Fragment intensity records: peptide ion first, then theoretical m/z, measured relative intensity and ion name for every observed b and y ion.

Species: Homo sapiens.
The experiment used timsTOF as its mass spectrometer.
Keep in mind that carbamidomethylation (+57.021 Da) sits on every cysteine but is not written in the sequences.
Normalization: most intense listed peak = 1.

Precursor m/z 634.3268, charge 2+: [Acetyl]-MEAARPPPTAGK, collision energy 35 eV
303.101(0.374) b2
473.272(0.787) y5
601.276(0.310) b5
667.377(0.884) y7
698.329(1.000) b6
823.478(0.406) y8
894.516(0.161) y9
965.553(0.065) y10
993.482(0.174) b9
1064.519(0.406) b10
1121.541(0.297) b11

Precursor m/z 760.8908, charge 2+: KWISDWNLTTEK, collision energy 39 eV
315.182(0.365) b2
377.203(0.492) y3
428.266(1.000) b3
478.251(0.811) y4
515.298(0.286) b4
591.335(0.248) y5
630.325(0.164) b5
705.378(0.428) y6
816.404(0.252) b6
891.457(0.420) y7
930.447(0.130) b7
1006.484(0.244) y8
1043.531(0.193) b8
1093.516(0.315) y9
1144.579(0.315) b9
1206.600(0.277) y10
1392.679(0.281) y11

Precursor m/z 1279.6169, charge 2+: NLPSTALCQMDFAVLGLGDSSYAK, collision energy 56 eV
584.304(0.763) b6
697.388(0.474) b7
727.326(1.000) y7
897.431(0.907) y9
1010.515(0.464) y10

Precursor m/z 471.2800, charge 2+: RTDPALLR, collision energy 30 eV
373.183(0.699) b3
472.324(0.629) y4
541.273(0.147) b5
569.377(1.000) y5
654.357(0.364) b6
684.404(0.510) y6
767.441(0.364) b7
785.452(0.427) y7